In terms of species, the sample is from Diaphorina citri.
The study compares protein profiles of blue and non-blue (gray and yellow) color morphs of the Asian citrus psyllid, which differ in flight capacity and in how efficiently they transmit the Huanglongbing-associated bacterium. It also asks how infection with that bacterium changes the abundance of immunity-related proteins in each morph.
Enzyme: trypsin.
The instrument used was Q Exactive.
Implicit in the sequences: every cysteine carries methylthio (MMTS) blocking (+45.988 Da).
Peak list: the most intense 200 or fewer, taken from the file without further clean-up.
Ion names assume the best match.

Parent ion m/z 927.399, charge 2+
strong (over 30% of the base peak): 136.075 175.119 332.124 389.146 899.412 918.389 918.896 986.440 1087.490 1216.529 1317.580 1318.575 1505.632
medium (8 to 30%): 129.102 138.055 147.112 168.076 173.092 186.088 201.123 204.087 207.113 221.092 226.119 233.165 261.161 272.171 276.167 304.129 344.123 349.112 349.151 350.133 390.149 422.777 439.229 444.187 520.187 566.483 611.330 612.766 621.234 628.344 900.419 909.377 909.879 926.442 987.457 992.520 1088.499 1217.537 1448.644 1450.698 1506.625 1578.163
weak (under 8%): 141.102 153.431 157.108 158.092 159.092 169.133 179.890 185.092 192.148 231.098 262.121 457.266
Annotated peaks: 175.119 y1 +R, 276.167 y2 +T, 439.229 y3 +Y, 899.412 y7, 986.440 y8 +S, 1087.490 y9 +T, 1216.529 y10 +E, 1317.580 y11 +T, 1505.632 y13 +GM, 186.088 b2 +QG, 349.151 b3 +Y, 157.108 y1-H2O, 168.076 b2-H2O, 332.124 b3-NH3, 389.146 b4-NH3, 520.187 b5-NH3, 621.234 b6-NH3, 158.092 a2, 918.389 p-H2O 2+, 185.092 int SP, 221.092 int GY, 231.098 int TE, 136.075 imm. Y, 390.149 b4-NH3 isotope, 900.419 y7 isotope, 918.896 p-H2O 2+ isotope, 1088.499 y9 isotope, 1217.537 y10 isotope, 1318.575 y11 isotope, 1506.625 y13 isotope
Candidates:
#1 QGYGMTETSPCTLYTR (confidence 99%)
Formula: C77H120N20O27S3; Calculated mass: 1852.7794 Da; Share of listed intensity explained: 71%; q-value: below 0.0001